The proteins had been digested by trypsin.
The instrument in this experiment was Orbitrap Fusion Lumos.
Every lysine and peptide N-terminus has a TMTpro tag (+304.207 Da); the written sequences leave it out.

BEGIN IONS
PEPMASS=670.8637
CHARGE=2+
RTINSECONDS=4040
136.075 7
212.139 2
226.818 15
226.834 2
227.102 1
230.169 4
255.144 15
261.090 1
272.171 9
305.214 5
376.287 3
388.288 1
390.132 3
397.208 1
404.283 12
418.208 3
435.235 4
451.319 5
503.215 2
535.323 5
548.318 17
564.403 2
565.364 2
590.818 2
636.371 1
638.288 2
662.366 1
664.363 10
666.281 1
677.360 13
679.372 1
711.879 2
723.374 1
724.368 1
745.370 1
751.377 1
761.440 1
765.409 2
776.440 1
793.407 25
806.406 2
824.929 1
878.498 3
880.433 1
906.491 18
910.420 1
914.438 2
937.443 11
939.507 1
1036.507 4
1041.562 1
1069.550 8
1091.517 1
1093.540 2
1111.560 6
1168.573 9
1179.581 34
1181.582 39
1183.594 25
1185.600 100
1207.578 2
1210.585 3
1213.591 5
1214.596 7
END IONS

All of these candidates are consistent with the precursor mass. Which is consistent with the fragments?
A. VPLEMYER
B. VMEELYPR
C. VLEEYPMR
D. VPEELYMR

B, VMEELYPR.

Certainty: secure, 99%
Assignments:
136.075,Imm-Y
255.144,y2-NH3
272.171,y2
305.214,cleaved tag
376.287,a1
390.132,int MEE
404.283,b1
418.208,y3-NH3
435.235,y3
503.215,int MEEL
535.323,b2
548.318,y4
636.371,a3
664.363,b3
677.360,y5
765.409,a4
793.407,b4
806.406,y6
878.498,a5
906.491,b5
937.443,y7
1041.562,a6
1069.550,b6